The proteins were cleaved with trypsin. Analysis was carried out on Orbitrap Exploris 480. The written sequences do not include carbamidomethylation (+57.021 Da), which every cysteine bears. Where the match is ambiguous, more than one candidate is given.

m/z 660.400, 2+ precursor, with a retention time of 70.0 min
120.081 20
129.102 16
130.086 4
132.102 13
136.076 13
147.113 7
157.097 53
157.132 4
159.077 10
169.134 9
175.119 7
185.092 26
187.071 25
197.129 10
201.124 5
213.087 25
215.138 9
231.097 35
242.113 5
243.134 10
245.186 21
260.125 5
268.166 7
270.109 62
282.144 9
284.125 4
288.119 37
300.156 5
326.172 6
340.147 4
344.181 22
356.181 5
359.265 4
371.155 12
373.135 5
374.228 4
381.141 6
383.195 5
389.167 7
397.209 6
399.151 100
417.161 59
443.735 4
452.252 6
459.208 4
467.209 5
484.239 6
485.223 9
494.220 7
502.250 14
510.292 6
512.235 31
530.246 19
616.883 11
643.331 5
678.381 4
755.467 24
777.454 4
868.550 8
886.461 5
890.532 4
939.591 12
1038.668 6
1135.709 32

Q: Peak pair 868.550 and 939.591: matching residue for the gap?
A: Spacing 71.041 -> alanine (A), residue mass 71.037.

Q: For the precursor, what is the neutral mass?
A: The value is 1318.785 Da, the product of (m/z − 1.00728) and 2.

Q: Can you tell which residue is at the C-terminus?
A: K, lysine.

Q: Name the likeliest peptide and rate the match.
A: SPPVALPEAVLVK [99%]

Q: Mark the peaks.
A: 147.11 (y1) | 359.27 (y3) | 755.47 (y7) | 868.55 (y8) | 939.59 (y9) | 1135.71 (y11) | 616.88 (y12^2+) | 185.09 (b2) | 282.14 (b3) | 452.25 (b5) | 129.10 (y1-H2O) | 130.09 (y1-NH3) | 157.10 (a2) | 268.17 (int PVA) | 300.16 (int EAV) | 397.21 (int PEAV) | 510.29 (int PEAVL)

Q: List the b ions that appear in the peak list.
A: b2, b3 and b5.

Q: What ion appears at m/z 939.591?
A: m/z 939.591 represents y9, namely the last 9 residues (ALPEAVLVK), charge 1+.